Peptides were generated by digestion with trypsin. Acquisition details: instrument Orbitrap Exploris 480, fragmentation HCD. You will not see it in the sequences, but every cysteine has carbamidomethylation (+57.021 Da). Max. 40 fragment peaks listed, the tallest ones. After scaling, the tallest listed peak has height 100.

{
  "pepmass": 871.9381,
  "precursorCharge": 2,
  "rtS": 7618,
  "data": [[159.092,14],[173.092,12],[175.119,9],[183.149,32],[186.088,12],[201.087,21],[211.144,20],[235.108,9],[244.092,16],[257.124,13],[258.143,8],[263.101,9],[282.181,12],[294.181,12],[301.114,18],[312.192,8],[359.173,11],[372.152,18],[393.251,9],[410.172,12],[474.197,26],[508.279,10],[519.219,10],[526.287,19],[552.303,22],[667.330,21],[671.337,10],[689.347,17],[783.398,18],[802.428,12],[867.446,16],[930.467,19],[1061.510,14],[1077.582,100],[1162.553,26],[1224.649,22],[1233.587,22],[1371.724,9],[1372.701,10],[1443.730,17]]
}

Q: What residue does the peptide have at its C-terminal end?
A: Lysine, i.e. K.

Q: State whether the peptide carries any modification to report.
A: No.

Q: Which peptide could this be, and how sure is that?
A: AGQDFFPLTVDYIEK, 99%

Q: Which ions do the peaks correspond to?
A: 1077.582 [y9], 552.303 [y4], 1224.649 [y10], 667.330 [y5], 526.287 [int(PLTVD)], 301.114 [int(GQD)], 372.152 [b4], 689.347 [int(PLTVDY)], 867.446 [y7], 257.124 [b3], 294.181 [int(PLT-18)], 410.172 [int(DFF)], 519.219 [b5], 1371.724 [y11], 312.192 [int(PLT)], 258.143 [y2-18]

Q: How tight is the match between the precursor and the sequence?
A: Error +3.1 ppm vs. calculated m/z 871.9354.

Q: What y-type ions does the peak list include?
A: y4, y5, y7, y9, y10 and y11.

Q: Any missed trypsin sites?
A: The peptide contains none.